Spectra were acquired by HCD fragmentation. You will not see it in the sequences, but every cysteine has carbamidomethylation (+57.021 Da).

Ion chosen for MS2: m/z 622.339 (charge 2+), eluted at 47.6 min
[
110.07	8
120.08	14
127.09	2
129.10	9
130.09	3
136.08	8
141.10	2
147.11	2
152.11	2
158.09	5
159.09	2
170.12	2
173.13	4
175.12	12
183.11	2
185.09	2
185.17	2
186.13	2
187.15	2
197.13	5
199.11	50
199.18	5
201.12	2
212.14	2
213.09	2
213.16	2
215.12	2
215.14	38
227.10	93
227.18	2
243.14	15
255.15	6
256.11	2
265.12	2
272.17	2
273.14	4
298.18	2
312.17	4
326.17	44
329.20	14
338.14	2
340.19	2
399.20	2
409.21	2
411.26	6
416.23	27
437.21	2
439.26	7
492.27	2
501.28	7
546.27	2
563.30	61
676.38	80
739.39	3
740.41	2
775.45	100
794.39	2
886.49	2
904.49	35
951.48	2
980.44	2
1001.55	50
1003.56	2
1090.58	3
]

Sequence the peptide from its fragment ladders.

The uncharged mass of the precursor at m/z 622.339 (2+) is 1242.663 Da.

y series, read from the C-terminus, beginning at water plus a proton (19.018):
y1 175.12: +156.10 = R
y2 272.17: +97.05 = P
y3 329.20: +57.03 = G
y4 416.23: +87.03 = S
y5 563.30: +147.07 = F
y6 676.38: +113.08 = L/I
y7 775.45: +99.07 = V
y8 904.49: +129.04 = E
y9 1001.55: +97.06 = P
From the final y ion to the full peptide (MH+): 242.12 = a gap that may be E + L/I, or K + N, or N + Q (this step gives no order)

Series: b; read from: N-terminus; start: a proton (1.007):
b2 243.14: +242.13 = a gap that may be E + L/I, or K + N (this step gives no order)
b3 340.19: +97.05 = P

That gives [gap 242.13]PEVLFSGPR; these steps do not settle the rest. L stands for leucine or isoleucine, which have the same mass.

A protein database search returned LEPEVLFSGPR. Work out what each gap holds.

242.13: LE, 242.127 by calculation
Whole peptide: calculated 1242.661 Da, measured 1242.663.

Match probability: 0.99
Peak identities: y7 = 775.45, EP internal = 227.10, y6 = 676.38, y5 = 563.30, EP-CO internal = 199.11, y9 = 1001.55, PEV internal = 326.17, a2 = 215.14, y8 = 904.49, y4 = 416.23, b2 = 243.14, y3 = 329.20, imm. F = 120.08, y1 = 175.12, PEVL internal = 439.26, y9++ = 501.28, y2-NH3 = 255.15, y1-NH3 = 158.09, y3-NH3 = 312.17, y2 = 272.17, y4-NH3 = 399.20, VL-CO internal = 185.17, y8-H2O = 886.49, y5-NH3 = 546.27, b3 = 340.19, VL internal = 213.16, y9-H2O++ = 492.27